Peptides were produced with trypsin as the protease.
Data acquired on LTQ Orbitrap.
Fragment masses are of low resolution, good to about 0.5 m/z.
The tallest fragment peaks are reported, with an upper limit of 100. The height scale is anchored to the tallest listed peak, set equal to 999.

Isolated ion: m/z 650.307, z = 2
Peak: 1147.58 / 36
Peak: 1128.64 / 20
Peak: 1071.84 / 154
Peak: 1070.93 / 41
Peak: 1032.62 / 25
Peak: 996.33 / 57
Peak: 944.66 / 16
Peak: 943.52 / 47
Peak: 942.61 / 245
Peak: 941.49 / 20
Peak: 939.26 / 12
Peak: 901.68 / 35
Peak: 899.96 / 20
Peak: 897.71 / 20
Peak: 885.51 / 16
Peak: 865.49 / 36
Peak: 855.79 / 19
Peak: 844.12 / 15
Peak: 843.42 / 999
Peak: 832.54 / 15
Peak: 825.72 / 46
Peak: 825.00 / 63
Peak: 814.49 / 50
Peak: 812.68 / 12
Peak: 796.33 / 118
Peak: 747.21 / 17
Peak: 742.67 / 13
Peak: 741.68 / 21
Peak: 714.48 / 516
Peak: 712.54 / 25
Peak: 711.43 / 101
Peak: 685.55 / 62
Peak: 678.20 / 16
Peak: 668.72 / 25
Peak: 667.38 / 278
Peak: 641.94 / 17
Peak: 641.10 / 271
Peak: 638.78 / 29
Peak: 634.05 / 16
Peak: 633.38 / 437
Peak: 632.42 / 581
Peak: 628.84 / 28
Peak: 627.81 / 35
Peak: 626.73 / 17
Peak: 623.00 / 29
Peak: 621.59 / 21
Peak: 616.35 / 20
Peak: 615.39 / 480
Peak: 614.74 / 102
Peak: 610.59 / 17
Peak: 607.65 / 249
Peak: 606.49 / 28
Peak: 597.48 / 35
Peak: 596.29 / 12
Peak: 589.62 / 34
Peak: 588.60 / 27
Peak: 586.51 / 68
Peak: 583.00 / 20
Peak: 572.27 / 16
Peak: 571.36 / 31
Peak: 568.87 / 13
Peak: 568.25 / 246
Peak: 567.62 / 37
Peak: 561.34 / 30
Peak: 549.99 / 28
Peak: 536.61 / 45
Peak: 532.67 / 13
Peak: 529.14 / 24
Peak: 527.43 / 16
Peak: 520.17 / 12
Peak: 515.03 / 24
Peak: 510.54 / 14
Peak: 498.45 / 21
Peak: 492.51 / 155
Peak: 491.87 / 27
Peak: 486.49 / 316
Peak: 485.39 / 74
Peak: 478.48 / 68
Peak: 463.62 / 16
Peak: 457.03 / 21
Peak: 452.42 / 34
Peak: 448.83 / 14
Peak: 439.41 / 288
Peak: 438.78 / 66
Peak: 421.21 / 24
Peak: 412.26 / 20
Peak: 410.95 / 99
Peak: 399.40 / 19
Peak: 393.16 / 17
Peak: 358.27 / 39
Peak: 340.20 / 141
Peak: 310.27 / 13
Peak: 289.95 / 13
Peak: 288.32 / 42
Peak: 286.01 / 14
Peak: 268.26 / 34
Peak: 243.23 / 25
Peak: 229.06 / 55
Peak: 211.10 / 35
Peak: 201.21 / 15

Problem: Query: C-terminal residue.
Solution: Lysine, written K.

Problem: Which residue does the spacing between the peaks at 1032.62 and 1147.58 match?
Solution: They sit 114.96 apart, and that matches aspartate (D) (residue mass 115.03).

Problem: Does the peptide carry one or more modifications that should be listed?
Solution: Yes. To report: a heavy SILAC label on K11.

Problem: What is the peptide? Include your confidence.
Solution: EVEVEVESMDK[Label:13C(6)]
How sure: 0.99
Other candidates: n/a

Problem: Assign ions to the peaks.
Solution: 268.26 (y2 +DK[Label:13C(6)]); 486.49 (y4 +SM); 615.39 (y5 +E); 714.48 (y6 +V); 843.42 (y7 +E); 942.61 (y8 +V); 1071.84 (y9 +E); 358.27 (b3 +EVE); 586.51 (b5 +VE); 685.55 (b6 +V); 814.49 (b7 +E); 901.68 (b8 +S); 1032.62 (b9 +M); 1147.58 (b10 +D); 597.48 (y5-H2O); 340.20 (b3-H2O); 439.41 (b4-H2O); 568.25 (b5-H2O); 667.38 (b6-H2O); 616.35 (y5 M+1); 943.52 (y8 M+1)